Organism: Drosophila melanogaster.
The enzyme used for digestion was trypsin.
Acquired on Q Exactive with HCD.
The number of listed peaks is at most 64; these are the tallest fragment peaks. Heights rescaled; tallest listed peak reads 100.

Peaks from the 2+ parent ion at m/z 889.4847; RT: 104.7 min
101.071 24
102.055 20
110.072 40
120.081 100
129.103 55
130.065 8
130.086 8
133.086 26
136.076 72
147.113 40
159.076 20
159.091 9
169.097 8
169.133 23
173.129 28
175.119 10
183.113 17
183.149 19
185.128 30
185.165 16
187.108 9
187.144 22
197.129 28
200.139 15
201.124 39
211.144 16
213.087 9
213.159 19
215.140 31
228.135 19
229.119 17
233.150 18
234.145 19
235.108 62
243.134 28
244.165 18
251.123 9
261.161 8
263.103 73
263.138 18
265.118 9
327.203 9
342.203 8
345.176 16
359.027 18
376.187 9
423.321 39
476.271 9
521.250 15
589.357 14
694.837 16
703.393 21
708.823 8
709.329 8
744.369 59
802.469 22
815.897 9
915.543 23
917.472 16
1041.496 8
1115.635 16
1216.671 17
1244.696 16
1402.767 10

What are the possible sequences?
DFLSASELLVNLLESK
Confidence: 0.99

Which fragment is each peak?
102.055 = immonium E | 120.081 = immonium F | 129.103 = y(1)-H2O | 130.086 = y(1)-NH3 | 147.113 = y(1) | 234.145 = y(2) | 235.108 = a(2) | 263.103 = b(2) | 327.203 = int. LVN | 345.176 = y(3)-H2O | 376.187 = b(3) | 476.271 = y(4) | 589.357 = y(5) | 703.393 = y(6) | 802.469 = y(7) | 915.543 = y(8) | 1244.696 = y(11) | 1402.767 = y(13)

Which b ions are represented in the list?
b2 and b3.

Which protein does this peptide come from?
Nuclear pore complex protein Nup75 (Nup75, A1YK02), residues 556 to 571; it is shared, with other genes numbering 1.